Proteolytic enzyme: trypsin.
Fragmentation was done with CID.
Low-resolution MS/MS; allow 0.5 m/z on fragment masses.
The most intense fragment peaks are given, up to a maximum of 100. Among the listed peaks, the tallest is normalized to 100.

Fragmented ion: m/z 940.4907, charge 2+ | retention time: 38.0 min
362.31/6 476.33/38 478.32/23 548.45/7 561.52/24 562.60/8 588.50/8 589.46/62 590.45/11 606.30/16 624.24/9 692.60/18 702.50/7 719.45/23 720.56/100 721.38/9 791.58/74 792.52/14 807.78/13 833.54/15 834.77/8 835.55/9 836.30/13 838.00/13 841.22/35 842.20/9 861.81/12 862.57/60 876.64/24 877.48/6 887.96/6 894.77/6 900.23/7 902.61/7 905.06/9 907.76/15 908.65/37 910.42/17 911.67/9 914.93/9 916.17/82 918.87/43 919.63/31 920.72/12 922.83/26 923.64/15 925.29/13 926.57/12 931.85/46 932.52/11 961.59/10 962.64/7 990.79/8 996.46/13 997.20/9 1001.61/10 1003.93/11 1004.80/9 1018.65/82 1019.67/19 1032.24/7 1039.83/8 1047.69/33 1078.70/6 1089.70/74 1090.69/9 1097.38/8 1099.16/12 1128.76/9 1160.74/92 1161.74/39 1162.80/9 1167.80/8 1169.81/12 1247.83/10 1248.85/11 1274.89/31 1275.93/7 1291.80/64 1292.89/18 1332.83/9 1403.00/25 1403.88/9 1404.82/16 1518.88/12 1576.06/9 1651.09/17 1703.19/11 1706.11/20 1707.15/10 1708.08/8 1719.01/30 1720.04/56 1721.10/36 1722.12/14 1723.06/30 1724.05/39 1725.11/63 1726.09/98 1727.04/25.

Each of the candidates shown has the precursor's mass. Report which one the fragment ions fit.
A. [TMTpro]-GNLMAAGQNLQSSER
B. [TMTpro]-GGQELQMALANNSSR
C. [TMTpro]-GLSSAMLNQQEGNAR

The answer is [TMTpro]-GNLMAAGQNLQSSER, option A.

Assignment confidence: 0.99
What each peak is: b4 (720.56), y11 (1160.74), y9 (1018.65), y10 (1089.70), b5 (791.58), y12 (1291.80), b3 (589.46), b6 (862.57), precursor-H2O++ (931.85), b2 (476.33), b8 (1047.69), b10 (1274.89), b11 (1403.00), a3 (561.52), y6 (719.45), y4 (478.32), b14 (1706.11), y9 13C (1019.67), a4 (692.60), y12 13C (1292.89), y13 (1404.82), y5 (606.30), y7 (833.54), b5 13C (792.52), y14 (1518.88), b3 13C (590.45), y8 (961.59), b14 13C (1707.15), y9-NH3 (1001.61), b11 13C (1403.88), b4 13C (721.38), y10 13C (1090.69), y8 13C (962.64), b7-NH3 (902.61), b10 13C (1275.93), b1 (362.31)